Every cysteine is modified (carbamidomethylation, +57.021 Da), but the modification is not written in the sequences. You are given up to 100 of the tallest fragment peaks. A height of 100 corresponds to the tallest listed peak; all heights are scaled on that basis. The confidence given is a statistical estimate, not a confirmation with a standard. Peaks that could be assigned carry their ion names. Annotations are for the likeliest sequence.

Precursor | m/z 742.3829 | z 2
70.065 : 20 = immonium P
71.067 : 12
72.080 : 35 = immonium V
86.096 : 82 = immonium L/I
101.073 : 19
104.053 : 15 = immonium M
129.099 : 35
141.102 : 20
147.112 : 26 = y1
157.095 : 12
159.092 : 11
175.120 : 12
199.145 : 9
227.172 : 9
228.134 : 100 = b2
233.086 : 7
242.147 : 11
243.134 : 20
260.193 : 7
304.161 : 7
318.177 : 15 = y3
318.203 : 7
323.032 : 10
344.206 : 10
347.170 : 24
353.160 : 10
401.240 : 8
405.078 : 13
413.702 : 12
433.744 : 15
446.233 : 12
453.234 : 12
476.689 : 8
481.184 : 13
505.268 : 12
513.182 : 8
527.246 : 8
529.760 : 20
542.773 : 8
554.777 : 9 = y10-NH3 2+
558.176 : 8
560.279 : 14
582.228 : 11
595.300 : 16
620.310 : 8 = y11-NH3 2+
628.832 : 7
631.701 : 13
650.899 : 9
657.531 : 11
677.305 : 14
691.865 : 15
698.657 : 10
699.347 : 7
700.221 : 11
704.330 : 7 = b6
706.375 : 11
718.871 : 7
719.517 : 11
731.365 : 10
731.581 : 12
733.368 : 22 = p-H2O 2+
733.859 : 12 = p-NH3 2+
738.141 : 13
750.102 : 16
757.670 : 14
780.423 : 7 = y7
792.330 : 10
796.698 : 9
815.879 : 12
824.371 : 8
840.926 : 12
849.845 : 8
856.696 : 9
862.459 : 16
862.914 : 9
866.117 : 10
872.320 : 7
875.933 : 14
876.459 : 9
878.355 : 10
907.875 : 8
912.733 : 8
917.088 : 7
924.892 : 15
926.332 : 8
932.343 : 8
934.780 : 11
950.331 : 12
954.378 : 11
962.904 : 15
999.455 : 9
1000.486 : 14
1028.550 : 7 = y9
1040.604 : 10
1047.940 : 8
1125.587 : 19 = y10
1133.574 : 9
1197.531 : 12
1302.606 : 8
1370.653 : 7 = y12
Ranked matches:
- INMPTFEVVLGNK plus a sodium ion in place of a proton (+21.982 Da), site not determined (prob. 90%)
Taxon: Haloferax mediterranei

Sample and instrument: This one is from Haloferax mediterranei ATCC 33500. The sample was digested using trypsin. Tandem mass spectra were obtained by CID.